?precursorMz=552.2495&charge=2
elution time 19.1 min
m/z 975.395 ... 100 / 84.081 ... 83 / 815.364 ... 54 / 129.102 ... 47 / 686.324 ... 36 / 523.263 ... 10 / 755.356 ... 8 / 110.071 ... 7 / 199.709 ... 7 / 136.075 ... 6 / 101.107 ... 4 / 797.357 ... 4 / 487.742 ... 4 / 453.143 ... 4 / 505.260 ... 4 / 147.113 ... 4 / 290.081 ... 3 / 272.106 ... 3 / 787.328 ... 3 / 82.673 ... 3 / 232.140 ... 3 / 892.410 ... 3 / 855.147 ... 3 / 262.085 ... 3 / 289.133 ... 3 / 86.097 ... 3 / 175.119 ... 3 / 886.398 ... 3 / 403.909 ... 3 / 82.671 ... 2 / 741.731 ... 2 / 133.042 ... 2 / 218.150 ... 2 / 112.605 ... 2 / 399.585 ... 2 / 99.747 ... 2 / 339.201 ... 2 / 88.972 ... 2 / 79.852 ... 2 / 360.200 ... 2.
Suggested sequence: KC[+57.0215]EYYQGR
Est. probability: 99%
Lower-ranked matches: n/a
Chemical formula: C47H70N14O15S
Precursor mass error: -1.9 ppm
Neutral mass: 1102.484 Da
Order not fixed by the main ion series: none
Ions assigned: y1 175.119; y2 232.140; y3 360.200; y4 523.263; y5 686.324; y6 815.364; y7 975.395; b2 289.133; y6-H2O 797.357; b2-NH3 272.106; a1 101.107; internal C[+57.0215]E-CO 262.085; internal C[+57.0215]E 290.081; internal C[+57.0215]EY 453.143; imm K-NH3 84.081; imm C(cam) 133.042; imm Y 136.075

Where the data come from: Sample: Schistosoma mansoni. Conditions of this sample: material: esophageal fragment of adult worm; time: adult, 45 days after mouse infection. Proteolytic enzyme: trypsin. Mass spectrometer: Q Exactive HF.